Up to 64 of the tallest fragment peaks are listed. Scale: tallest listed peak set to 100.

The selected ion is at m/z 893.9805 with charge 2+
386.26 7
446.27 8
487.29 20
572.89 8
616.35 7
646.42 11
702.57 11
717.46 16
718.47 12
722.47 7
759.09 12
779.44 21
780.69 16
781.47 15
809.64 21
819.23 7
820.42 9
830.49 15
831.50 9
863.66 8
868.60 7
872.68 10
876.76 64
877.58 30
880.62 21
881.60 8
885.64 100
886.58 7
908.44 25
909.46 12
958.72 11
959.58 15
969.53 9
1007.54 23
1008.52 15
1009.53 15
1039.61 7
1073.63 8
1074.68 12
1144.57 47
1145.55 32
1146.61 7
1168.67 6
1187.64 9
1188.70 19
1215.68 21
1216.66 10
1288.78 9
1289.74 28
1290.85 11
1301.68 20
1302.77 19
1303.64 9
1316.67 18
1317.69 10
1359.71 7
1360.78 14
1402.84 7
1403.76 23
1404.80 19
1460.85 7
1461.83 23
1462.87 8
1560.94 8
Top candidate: QVVTATNDGAIASIVAEK - near certain, 99%
Modifications: none | Bond coverage: 10 of 17 | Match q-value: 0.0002 | Protein match: Thioredoxin reductase (trxB3, Q185M7) | Residues whose order the peaks leave open: Q1-V3, G9-A10, S13-I14, V15-K18
Fragment annotation: 446.27: y4; 646.42: y6; 717.46: y7; 830.49: y8; 831.50: y8 13C; 868.60: b9-H2O; 958.72: y10; 1073.63: y11; 1187.64: y12; 1288.78: y13; 1359.71: y14; 1460.85: y15

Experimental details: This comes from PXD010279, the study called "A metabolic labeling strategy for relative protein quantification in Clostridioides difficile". The sample analysed here came from Clostridioides difficile 630. The sample: strain: 630Δerm; material: cells; extract: cytosolic protein fraction; medium: brain heart infusion (BHI) complex medium; time: late exponential phase; internal standard: 15N-labelled cells grown on 15N-CDCM. Enzyme: trypsin. These are CID spectra acquired on LTQ Orbitrap Velos. Low-resolution MS/MS; allow 0.5 m/z on fragment masses.